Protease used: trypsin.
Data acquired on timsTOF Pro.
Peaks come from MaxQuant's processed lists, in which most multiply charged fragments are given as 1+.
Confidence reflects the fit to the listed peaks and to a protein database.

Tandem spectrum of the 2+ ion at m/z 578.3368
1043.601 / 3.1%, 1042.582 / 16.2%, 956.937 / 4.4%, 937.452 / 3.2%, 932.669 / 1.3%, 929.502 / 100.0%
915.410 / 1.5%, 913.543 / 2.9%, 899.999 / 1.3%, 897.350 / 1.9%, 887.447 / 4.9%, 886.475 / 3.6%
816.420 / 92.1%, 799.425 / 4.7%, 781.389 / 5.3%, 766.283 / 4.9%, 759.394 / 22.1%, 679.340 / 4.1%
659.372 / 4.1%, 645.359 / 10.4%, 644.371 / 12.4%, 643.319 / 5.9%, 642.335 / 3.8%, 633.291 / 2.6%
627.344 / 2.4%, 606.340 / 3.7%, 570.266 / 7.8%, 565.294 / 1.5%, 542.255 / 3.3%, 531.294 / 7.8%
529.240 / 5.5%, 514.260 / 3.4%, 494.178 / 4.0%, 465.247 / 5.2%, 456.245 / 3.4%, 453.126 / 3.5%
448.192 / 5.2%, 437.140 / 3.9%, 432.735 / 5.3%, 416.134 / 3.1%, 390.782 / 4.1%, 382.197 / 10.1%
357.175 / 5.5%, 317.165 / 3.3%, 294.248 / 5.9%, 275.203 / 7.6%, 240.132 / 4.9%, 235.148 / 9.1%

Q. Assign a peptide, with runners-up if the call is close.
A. ILIGDLNELR [very high]

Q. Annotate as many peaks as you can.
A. {"357.18": "int LNE", "456.25": "y8-H2O 2+", "465.25": "y8 2+", "514.26": "y4-NH3", "531.29": "y4", "627.34": "y5-NH3", "644.37": "y5", "759.39": "y6", "816.42": "y7", "929.50": "y8", "1042.58": "y9"}

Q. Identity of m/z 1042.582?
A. Ion: y9. m/z: 1042.582. Corresponds to the last 9 residues (LIGDLNELR), charge 1+.

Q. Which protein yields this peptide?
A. Translin-associated factor X-interacting protein 1 (Tsnaxip1, Q99P25), residues 242 to 251.

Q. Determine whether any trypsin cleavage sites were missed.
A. It has none.